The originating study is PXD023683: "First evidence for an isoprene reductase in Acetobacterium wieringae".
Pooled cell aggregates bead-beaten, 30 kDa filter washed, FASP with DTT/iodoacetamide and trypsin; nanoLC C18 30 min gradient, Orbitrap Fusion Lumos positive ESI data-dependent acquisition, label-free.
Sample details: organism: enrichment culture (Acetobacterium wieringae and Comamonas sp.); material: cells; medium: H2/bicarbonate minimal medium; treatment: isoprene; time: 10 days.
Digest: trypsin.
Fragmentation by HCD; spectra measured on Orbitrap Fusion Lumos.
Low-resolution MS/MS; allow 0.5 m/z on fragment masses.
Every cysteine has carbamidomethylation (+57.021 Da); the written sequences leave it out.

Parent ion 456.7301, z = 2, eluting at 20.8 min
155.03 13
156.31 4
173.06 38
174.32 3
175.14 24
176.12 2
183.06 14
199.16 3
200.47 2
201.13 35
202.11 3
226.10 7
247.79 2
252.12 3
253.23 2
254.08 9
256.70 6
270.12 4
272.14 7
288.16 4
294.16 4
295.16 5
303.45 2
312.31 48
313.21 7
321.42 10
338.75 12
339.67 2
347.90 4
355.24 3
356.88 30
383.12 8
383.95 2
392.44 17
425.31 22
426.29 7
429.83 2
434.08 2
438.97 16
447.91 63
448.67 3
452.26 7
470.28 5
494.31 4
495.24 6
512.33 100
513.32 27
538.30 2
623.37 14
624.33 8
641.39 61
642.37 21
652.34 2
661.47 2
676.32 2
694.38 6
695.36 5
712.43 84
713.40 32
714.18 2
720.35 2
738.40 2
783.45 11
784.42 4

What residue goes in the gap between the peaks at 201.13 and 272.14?
A difference of 71.01 is observed; it matches alanine (A), residue mass 71.04.

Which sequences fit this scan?
EAAESLHR
Reliability: 99%

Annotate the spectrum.
173.06,a2
175.14,y1
183.06,b2-H2O
201.13,b2
254.08,b3-H2O
256.70,y4^2
272.14,b3
294.16,y2-H2O
295.16,y2-NH3
312.31,y2
321.42,y5^2
356.88,y6^2
392.44,y7^2
425.31,y3
426.29,y3+i
447.91,prec-H2O^2
470.28,b5-H2O
494.31,y4-H2O
512.33,y4
513.32,y4+i
623.37,y5-H2O
641.39,y5
642.37,y5+i
694.38,y6-H2O
712.43,y6
713.40,y6+i
720.35,b7-H2O
738.40,b7
783.45,y7
784.42,y7+i

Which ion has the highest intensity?
The peak at m/z 512.33 belongs to y4, i.e. the last 4 residues (SLHR), charge 1+.